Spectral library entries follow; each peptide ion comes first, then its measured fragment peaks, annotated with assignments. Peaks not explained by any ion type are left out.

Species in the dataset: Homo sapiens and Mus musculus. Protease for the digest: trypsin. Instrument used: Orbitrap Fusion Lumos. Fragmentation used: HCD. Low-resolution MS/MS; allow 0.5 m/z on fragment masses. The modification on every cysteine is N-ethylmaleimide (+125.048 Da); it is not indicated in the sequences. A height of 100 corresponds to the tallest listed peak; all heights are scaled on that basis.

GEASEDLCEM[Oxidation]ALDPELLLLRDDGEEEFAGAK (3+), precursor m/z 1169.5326
147.2 3 y1
159.1 8 a2
187.1 9 b2
258.2 9 b3
275.2 7 y3
345.1 4 b4
346.2 5 y4
571.2 4 b6-H2O
622.3 4 y6
684.3 4 b7-H2O
702.3 5 b7
930.5 4 b8
937.4 8 y9
1001.8 100 y18 2+
1059.3 24 y19 2+ or b9
1115.9 20 y20 2+
1150.9 10 y30 3+ or y21 2+
1224.9 15 y22 2+
1289.4 11 y23 2+
1403.3 13 y24 2+
Posterior probability: 99%

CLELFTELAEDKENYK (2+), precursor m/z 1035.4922
147.1 6 y1
310.2 7 y2
314.2 22 a2
342.2 30 b2
424.3 11 y3
443.3 8 a3
471.2 100 b3
472.2 23 b3 isotope
535.3 4 y4-H2O
553.2 10 y4
554.3 3 y4 isotope
555.4 5 y9 2+
556.3 5 a4
566.2 4 b4-H2O
584.3 45 b4
585.3 12 b4 isotope
670.4 4 y11 2+
681.4 18 y5
682.3 7 y5 isotope
731.4 13 b5
732.3 5 b5 isotope
744.1 10 y12 2+
779.3 4 y6-NH3
796.4 13 y6
797.4 6 y6 isotope
804.5 3 a6
814.4 8 b6-H2O
832.4 7 b6
907.5 3 y7-H2O
908.5 5 y7-NH3
925.5 14 y7
926.4 6 y7 isotope
943.5 9 b7-H2O
944.5 4 b7-H2O isotope
978.5 4 y8-H2O
996.5 31 y8
997.5 16 y8 isotope
1092.6 3 y9-NH3
1109.6 22 y9
1110.6 14 y9 isotope
1220.6 6 y10-H2O
1238.6 20 y10
1239.6 12 y10 isotope
1321.7 5 y11-H2O
1322.6 6 y11-NH3
1323.7 4 y11-NH3 isotope
1339.7 36 y11
1340.6 26 y11 isotope
1469.7 5 y12-NH3
1470.8 4 y12-NH3 isotope
1486.7 19 y12
1487.7 18 y12 isotope
1599.8 5 y13
Posterior probability: 99%

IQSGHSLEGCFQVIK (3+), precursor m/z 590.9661
147.1 76 y1
242.1 60 b2
260.2 52 y2
369.1 30 b4-NH3
569.4 43 b10 2+
593.3 32 b6-NH3
610.3 25 b6
634.4 35 y5
693.5 38 y11 2+
707.3 39 b12 2+
722.1 44 y12 2+
723.4 32 b7
756.4 54 b13 2+
765.5 100 y13 2+
829.5 40 y14 2+
862.5 33 y6
863.5 23 y6 isotope
919.5 63 y7
1048.6 65 y8
1049.6 34 y8 isotope
1161.6 28 y9
1248.6 51 y10
1249.6 41 y10 isotope
Posterior probability: 99%